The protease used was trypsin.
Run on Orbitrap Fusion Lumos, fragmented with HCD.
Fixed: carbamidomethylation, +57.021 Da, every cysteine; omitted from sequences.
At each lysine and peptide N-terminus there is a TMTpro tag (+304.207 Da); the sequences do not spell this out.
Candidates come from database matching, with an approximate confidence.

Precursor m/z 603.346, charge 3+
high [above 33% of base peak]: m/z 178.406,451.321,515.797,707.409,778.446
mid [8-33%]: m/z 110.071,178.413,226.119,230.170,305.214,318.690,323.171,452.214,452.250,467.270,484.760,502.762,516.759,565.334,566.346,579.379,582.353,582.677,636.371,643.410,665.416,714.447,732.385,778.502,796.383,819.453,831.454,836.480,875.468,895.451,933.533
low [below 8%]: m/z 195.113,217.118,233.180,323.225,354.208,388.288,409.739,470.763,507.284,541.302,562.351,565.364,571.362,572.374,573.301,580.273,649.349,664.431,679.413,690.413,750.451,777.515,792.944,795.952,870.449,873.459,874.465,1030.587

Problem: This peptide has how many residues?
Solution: Length: 11 residues.

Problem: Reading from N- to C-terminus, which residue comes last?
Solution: K = lysine.

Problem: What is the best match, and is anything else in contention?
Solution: M(+15.99)LAAAPPQEQK [99%]

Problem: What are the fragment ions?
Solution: 451.321 y1+, 579.379 y2+, 836.480 y4+, 933.533 y5+, 467.270 y5++, 1030.587 y6+, 515.797 y6++, 452.250 b1+, 565.334 b2+, 636.371 b3+, 707.409 b4+, 778.446 b5+, 562.351 y2-NH3+, 690.413 y3-H2O+, 819.453 y4-NH3+, 409.739 y4-H2O++, 507.284 y6-NH3++, 572.374 b3-CH4SO+, 643.410 b4-CH4SO+, 714.447 b5-CH4SO+, 679.413 a4+, 750.451 a5+, 195.113 internal-PP, 226.119 internal-PQ, 323.171 internal-PPQ, 452.214 internal-PPQE, 580.273 internal-PPQEQ, 305.214 cleaved tag

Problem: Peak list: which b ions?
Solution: b1, b2, b3, b4 and b5.

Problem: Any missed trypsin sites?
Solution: None.

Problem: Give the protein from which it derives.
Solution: Polyadenylate-binding protein 4 (PABPC4, Q13310), residues 558 to 568.

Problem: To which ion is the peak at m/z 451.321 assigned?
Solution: mz=451.321; ion=y1+; description=the last residue (K), charge 1+